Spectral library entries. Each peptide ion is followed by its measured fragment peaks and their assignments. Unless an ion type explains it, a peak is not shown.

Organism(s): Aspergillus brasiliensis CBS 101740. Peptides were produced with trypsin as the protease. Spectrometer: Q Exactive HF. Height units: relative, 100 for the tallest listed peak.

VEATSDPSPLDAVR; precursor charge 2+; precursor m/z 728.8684
173.0920=9 <int. AT>
175.1188=10 <y1>
201.1234=8 <a2>
229.1163=28 <b2>
300.1541=14 <b3>
345.2227=14 <y3>
670.3870=8 <y6>
854.4717=100 <y8>
1056.5189=13 <y10>
1157.5786=13 <y11>
Chance of being right: 99%

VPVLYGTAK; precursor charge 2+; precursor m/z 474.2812
70.0657=100 <immonium P>
72.0815=51 <immonium V>
84.0815=25 <immonium K-NH3>
86.0968=97 <immonium L/I>
129.1017=46 <y1-H2O>
136.0747=12 <immonium Y>
147.1129=26 <y1>
169.1335=87 <a2>
197.1289=56 <b2>
376.2180=17 <y4>
424.7466=58 <y8++>
539.2795=26 <y5>
652.3649=75 <y6>
751.4301=29 <y7>
Chance of being right: 99%

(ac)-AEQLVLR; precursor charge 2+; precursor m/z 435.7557
72.0813=14 <immonium V>
84.0448=23 <immonium E-H2O>
86.0604=30 <a1>
86.0969=27 <immonium L/I>
101.0715=13 <immonium Q>
102.0553=100 <immonium E>
114.0551=82 <b1>
158.0931=7 <y1-NH3>
175.1187=79 <y1>
185.1641=11 <int. LV-CO>
213.1586=9 <int. LV>
240.0973=53 <int. EQ-H2O>
243.0977=40 <b2>
258.1075=25 <int. EQ>
271.1763=23 <y2-NH3>
288.2021=89 <y2>
371.1558=19 <b3>
387.2717=91 <y3>
500.3549=96 <y4>
611.3879=22 <y5-NH3>
628.4129=56 <y5>
739.4475=8 <y6-H2O>
Chance of being right: 99%

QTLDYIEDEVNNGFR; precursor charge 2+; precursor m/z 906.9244
136.0753=30 <immonium Y>
175.1185=17 <y1>
212.1025=24 <b2-H2O>
213.0842=10 <b2-NH3>
229.1180=15 <int. LD>
230.1133=24 <b2>
343.1964=11 <b3>
440.2117=23 <b4-H2O>
441.2013=43 <b4-NH3>
604.2590=21 <b5-NH3>
607.2941=11 <y5>
706.3594=23 <y6>
835.4075=31 <y7>
897.9152=24 <precursor-H2O++>
950.4334=28 <y8>
1061.4700=16 <y9-H2O>
1079.4778=100 <y9>
1192.5493=53 <y10>
1355.6119=27 <y11>
1470.6276=31 <y12>
1583.7272=31 <y13>
Chance of being right: 99%

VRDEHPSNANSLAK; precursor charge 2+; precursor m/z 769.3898
129.1024=47 <y1-H2O>
147.1127=58 <y1>
218.1499=64 <y2>
331.2349=23 <y3>
371.2038=22 <b3>
500.2422=40 <b4>
560.7594=87 <b10++>
595.2729=100 <b11-H2O++>
604.2752=87 <b11++>
637.3068=100 <b5>
651.8129=46 <b12-H2O++>
660.8235=32 <b12++>
696.3353=23 <b13++>
760.8777=87 <precursor-NH3++>
901.4642=65 <y9>
Chance of being right: 99%

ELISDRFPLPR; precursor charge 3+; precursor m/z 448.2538
120.0807=13 <immonium F>
175.1189=12 <y1>
215.1378=22 <a2>
241.6586=4 <y4++>
255.1449=12 <y2-NH3>
272.1721=9 <y2>
393.2433=14 <y6++>
450.7553=13 <y7++>
482.3070=19 <y4>
494.2717=100 <y8++>
541.8034=6 <y9-H2O++>
550.8143=59 <y9++>
607.3476=5 <y10++>
629.3734=9 <y5>
696.3651=7 <b6-H2O>
970.5206=5 <y8-NH3>
Chance of being right: 99%